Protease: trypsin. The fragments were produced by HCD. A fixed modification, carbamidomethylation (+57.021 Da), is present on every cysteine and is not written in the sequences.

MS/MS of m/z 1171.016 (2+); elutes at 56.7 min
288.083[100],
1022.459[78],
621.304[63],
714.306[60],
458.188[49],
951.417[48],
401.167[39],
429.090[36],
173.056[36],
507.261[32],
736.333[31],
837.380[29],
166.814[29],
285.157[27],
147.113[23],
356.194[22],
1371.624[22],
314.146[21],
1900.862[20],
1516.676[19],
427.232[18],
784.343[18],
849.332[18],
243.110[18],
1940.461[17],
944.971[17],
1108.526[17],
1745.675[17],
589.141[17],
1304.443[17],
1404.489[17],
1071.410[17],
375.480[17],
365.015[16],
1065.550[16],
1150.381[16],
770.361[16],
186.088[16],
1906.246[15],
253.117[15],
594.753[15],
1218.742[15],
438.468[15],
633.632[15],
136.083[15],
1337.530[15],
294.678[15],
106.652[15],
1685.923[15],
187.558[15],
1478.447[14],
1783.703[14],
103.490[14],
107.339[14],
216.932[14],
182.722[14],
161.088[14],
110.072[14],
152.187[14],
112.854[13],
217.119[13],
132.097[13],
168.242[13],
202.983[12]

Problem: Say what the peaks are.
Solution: y1 at 147.113, b1 at 173.056, int. GQ at 186.088, int. GGQ at 243.110, int. VAN at 285.157, b2 at 288.083, int. GGQA at 314.146, int. LGGQ at 356.194, b3 at 401.167, b4 at 458.188, y4 at 507.261, y5 at 621.304, b7 at 714.306, y6 at 736.333, y7 at 837.380, y8 at 951.417, y9 at 1022.459

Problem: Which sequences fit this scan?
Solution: [+43.0058]-EDLGGQALDDYVANTDNCSLK (99%)

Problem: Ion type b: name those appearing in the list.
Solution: b1, b2, b3, b4 and b7.

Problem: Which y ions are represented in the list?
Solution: y1, y4, y5, y6, y7, y8 and y9.